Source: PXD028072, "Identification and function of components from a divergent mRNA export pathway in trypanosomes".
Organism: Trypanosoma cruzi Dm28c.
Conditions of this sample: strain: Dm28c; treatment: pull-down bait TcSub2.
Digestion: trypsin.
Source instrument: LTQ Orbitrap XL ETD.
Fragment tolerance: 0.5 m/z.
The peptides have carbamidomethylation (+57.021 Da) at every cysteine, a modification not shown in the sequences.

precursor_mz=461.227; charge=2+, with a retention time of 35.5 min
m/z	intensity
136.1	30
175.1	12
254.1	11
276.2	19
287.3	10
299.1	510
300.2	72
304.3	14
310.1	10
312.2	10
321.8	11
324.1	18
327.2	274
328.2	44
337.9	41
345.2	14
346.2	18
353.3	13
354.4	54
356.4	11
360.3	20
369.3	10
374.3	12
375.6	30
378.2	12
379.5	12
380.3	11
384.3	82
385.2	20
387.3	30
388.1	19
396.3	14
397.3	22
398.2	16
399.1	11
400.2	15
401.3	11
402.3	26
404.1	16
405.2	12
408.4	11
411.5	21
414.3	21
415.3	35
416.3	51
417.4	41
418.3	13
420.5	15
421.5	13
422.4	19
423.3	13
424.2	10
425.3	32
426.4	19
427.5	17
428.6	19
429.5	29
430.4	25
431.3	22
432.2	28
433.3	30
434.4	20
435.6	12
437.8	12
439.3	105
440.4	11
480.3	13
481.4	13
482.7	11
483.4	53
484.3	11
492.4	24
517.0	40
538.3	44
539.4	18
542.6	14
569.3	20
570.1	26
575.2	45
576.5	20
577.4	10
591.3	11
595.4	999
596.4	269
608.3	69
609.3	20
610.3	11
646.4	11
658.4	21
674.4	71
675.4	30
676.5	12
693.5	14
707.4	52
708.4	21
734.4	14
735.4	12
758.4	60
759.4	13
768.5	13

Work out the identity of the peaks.
439.3 is y3 +YTR; 538.3 is y4 +V; 595.4 is y5 +G; 758.4 is y6 +Y; 327.2 is b2 +YY; 384.3 is b3 +G; 483.4 is b4 +V; 299.1 is a2; 385.2 is b3 13C; 440.4 is y3 13C; 484.3 is b4 13C; 539.4 is y4 13C; 596.4 is y5 13C; 759.4 is y6 13C

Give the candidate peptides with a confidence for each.
YYGVYTR
Match confidence: 0.99